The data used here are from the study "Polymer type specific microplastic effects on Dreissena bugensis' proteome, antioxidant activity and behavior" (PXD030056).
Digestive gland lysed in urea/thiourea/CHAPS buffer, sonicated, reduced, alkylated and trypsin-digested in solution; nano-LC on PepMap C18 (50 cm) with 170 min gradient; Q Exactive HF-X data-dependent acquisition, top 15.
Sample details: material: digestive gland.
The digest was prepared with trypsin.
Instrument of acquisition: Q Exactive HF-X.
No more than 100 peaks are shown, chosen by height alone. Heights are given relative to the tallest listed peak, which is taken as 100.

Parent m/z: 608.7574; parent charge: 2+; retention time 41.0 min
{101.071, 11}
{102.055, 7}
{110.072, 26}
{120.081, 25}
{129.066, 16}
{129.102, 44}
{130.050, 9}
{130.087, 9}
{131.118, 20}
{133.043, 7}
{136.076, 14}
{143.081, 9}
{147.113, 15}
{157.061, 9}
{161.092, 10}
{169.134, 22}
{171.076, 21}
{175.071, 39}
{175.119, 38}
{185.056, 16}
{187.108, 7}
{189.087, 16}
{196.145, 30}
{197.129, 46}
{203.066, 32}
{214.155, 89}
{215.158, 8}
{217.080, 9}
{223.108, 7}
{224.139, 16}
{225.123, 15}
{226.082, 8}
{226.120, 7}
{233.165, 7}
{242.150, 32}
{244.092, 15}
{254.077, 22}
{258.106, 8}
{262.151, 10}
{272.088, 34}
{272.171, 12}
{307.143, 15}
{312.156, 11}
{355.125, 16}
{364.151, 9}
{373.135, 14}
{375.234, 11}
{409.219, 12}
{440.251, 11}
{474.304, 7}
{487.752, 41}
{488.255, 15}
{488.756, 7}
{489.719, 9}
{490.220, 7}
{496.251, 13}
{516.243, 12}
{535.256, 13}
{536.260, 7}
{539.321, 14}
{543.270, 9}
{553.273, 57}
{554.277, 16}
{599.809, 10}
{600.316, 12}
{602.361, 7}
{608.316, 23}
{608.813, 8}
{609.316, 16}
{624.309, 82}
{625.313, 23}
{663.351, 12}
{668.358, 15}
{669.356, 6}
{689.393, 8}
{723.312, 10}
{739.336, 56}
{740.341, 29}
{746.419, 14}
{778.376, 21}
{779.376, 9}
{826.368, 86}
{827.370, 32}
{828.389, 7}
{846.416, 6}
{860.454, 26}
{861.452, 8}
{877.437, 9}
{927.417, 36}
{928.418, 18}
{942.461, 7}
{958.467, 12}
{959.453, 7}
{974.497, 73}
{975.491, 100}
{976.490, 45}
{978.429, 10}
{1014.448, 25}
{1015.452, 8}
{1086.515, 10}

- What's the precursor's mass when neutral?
  1215.500 Da, found by subtracting 1.00728 from the m/z and multiplying the difference by 2.

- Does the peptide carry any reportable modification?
  None.

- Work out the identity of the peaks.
  175.119  y1
262.151  y2
409.219  y3
496.251  y4
553.273  y5
624.309  y6
739.336  y7
826.368  y8
927.417  y9
1014.448  y10
203.066  b2
185.056  b2-H2O
272.088  b3-H2O
373.135  b4-H2O
175.071  a2
244.092  int. DAG
120.081  F immonium
554.277  y5 isotope
625.313  y6 isotope
740.341  y7 isotope
827.370  y8 isotope
928.418  y9 isotope
1015.452  y10 isotope

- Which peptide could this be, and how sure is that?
  DSSTSDAGSFSR
Confidence in the match: 99%
Other candidates: nothing close
Further peaks fit a co-eluting peptide: QIPVDKVEC[Carbamidomethyl]K, charge 2, m/z 608.32; its peaks: y1 147.113, b2 242.150, y2 307.143, y4 535.256, y5 663.351, y6 778.376, y8 974.497